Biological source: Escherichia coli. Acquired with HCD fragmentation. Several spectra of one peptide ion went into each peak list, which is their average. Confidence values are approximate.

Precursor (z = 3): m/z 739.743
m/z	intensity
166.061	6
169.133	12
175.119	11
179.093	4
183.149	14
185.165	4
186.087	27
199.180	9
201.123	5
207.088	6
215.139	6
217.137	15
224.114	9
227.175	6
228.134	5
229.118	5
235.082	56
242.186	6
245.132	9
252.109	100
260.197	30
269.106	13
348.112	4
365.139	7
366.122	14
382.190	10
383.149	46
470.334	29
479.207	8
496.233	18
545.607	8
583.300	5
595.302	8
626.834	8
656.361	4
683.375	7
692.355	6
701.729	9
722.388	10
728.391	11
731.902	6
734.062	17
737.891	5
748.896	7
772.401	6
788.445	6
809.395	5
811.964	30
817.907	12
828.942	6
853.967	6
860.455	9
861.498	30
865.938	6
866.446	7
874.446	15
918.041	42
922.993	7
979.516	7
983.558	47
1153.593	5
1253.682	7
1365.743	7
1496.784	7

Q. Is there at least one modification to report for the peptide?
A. Affirmative: carbamidomethylation on C14.

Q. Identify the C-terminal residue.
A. K = lysine.

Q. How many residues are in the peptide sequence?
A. 19 residues.

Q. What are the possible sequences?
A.
1. NHMLVGGVRPHLYC[Carbamidomethyl]LPILK - confident

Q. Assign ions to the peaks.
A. 199.18 (IL-CO internal) | 217.14 (ML-CO internal) | 224.11 (a2) | 227.18 (IL internal) | 235.08 (b2-NH3) | 242.19 (y2-H2O) | 245.13 (ML internal) | 252.11 (b2) | 260.20 (y2) | 269.11 (HM internal) | 365.14 (b3-H2O) | 366.12 (b3-NH3) | 382.19 (HML internal) | 383.15 (b3) | 470.33 (y4) | 479.21 (b4-NH3) | 496.23 (b4) | 595.30 (b5) | 656.36 (b12²⁺) | 701.73 (y18³⁺) | 734.06 (prec-NH3³⁺) | 737.89 (b13²⁺) | 809.40 (b14-NH3²⁺) | 811.96 (y14²⁺) | 817.91 (b14²⁺) | 861.50 (y15²⁺) | 865.94 (b15-NH3²⁺) | 866.45 (b15-NH3²⁺ M+1) | 874.45 (b15²⁺) | 918.04 (y16²⁺) | 979.52 (b17²⁺) | 983.56 (y17²⁺)